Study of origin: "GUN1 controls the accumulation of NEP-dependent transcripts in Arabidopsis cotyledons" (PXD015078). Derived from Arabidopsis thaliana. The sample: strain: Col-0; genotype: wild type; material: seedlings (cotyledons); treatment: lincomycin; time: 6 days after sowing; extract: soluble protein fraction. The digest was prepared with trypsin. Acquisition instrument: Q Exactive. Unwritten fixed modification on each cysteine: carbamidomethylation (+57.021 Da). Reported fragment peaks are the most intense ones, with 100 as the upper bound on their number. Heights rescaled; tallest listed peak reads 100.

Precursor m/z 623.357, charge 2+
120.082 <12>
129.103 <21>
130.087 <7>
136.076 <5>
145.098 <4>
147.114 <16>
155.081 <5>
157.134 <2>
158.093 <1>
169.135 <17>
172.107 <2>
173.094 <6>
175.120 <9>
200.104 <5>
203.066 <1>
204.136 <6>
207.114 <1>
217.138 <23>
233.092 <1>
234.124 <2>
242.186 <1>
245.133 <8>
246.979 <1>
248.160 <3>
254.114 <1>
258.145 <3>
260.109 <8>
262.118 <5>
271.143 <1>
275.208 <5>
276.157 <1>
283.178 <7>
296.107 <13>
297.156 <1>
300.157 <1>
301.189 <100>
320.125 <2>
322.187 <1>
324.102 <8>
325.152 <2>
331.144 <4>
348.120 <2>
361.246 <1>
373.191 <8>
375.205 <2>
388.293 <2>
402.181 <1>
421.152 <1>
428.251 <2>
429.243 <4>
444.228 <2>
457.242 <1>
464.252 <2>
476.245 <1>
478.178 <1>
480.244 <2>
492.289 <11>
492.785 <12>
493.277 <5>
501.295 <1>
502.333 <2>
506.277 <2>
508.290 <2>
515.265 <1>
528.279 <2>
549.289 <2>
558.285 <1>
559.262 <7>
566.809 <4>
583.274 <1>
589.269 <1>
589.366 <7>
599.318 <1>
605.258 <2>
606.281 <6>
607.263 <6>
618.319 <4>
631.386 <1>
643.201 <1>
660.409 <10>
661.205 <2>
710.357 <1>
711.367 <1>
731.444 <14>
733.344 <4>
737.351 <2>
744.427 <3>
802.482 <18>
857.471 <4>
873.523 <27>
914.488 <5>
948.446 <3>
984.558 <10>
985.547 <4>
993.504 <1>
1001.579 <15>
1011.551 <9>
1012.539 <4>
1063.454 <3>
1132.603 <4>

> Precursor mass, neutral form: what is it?
1244.699 Da [(m/z − 1.00728) × 2].

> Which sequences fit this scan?
IMQAAAASNLKK (secure, 99%)

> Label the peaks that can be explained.
y_1-H2O 129.103; y_1-NH3 130.087; y_1 147.114; a_2 217.138; b_2 245.133; int QAA 271.143; y_2 275.208; int MQA 331.144; b_3 373.191; y_3 388.293; int MQAA 402.181; y_9-H2O++ 428.251; b_4 444.228; y_10-H2O++ 492.289; y_10-NH3++ 492.785; y_10++ 501.295; y_4 502.333; b_5 515.265; y_11++ 566.809; y_5 589.366; y_6 660.409; y_7 731.444; y_8 802.482; y_9 873.523; y_10-NH3 984.558; y_10 1001.579; y_11 1132.603

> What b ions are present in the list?
b2, b3, b4 and b5.